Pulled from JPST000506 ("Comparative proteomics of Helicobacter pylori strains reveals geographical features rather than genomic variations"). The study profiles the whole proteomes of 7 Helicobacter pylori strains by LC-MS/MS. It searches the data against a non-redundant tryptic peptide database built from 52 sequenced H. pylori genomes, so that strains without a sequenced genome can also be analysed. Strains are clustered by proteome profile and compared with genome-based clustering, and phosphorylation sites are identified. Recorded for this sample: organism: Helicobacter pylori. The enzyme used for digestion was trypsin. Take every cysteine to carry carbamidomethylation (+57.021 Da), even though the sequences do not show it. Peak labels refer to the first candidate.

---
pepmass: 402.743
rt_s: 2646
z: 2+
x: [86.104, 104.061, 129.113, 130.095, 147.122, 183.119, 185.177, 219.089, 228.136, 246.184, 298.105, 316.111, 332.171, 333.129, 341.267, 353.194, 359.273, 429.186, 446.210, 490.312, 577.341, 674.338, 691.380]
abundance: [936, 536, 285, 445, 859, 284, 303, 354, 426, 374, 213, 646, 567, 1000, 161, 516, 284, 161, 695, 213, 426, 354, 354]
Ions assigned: 446.210 -> b4; 228.136 -> b2; 577.341 -> y5; 246.184 -> y2; 691.380 -> y6; 359.273 -> y3; 490.312 -> y4; 429.186 -> b4-NH3
Best candidate: LNSMLVK
Match confidence: secure
Modifications: none
Elemental formula: C35H65N9O10S
Calculated mass: 803.4575 Da
Cleavages seen: 5 of 6
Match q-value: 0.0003
Protein: UDP-3-O-acyl-N-acetylglucosamine deacetylase (lpxC, O25692)
Taxon: Helicobacter pylori
Order taken from the database: V6-K7